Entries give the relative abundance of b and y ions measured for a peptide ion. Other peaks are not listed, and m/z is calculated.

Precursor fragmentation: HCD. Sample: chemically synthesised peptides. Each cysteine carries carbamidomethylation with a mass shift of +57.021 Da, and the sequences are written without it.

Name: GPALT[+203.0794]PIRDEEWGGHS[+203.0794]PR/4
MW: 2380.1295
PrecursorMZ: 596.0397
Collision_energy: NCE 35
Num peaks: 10
155.081 72 b2
175.119 6 y1
226.119 94 b3
272.172 18 y2
339.203 11 b4
562.283 15 y3
699.342 4 y4
813.385 17 y6
869.911 100 y13++
999.464 9 y7

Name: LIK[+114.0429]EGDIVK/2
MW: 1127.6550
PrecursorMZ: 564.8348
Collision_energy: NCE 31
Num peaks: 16
147.113 18 y1
227.175 14 b2
246.181 10 y2
359.265 8 y3
451.751 25 y7++
469.313 11 b3
474.292 2 y4
508.293 27 y8++
531.314 19 y5
598.356 2 b4
660.356 39 y6
770.404 7 b6
883.488 5 b7
902.494 100 y7
982.557 2 b8
1015.578 10 y8

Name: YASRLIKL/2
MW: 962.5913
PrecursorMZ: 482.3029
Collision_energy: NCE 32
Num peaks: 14
132.102 18 y1
235.108 15 b2
260.197 35 y2
296.166 2 b5++
365.253 2 y6++
373.281 2 y3
400.771 5 y7++
416.756 4 b7++
478.241 20 b4
591.325 37 b5
704.409 100 b6
729.498 45 y6
800.535 42 y7
832.504 32 b7